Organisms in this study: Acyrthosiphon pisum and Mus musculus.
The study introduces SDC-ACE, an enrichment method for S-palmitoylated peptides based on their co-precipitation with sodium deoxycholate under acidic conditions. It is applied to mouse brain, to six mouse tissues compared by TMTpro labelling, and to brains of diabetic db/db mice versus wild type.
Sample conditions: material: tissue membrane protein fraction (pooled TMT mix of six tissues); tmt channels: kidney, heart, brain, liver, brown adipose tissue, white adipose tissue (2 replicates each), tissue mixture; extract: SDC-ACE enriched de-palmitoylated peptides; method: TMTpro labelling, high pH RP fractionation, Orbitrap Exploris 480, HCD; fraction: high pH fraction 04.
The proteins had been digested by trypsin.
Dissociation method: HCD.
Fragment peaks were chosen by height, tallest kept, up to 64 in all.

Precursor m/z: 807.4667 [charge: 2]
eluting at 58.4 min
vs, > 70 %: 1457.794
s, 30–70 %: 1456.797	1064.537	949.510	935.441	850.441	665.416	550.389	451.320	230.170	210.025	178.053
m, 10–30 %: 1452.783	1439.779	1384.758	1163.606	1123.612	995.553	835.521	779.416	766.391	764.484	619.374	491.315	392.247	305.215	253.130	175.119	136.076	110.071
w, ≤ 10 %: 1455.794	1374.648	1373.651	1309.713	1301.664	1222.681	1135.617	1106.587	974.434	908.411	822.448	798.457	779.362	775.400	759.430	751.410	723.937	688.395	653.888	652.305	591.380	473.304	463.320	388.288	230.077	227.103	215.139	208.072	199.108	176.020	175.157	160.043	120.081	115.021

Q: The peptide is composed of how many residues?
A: 9 residues in total.

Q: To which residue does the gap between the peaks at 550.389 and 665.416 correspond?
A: The two peaks differ by 115.027; this matches aspartate (D), residue mass 115.027.

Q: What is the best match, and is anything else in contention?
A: (+304.21)-SVQC(+57.02)AVDVK(+304.21)
Probability: 99%

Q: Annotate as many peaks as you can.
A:
1064.537: b7
550.389: y2
451.320: y1
850.441: b5
949.510: b6
665.416: y3
392.247: b1
1163.606: b8
619.374: b3
491.315: b2
305.215: cleaved tag
764.484: y4
995.553: y6
835.521: y5
1123.612: y7
1222.681: y8
798.457: precursor-H2O(2+)
463.320: a2
1106.587: y7-NH3
822.448: a5
1135.617: a8
473.304: b2-H2O
591.380: a3

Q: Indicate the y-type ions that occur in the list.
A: y1, y2, y3, y4, y5, y6, y7 and y8.

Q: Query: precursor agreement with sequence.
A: Calc. m/z 807.4625, error +5.2 ppm.

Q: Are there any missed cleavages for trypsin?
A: No, none.

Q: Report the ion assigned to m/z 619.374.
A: m/z: 619.374 | Ion: b3 | Description: the first 3 residues (SVQ), charge 1+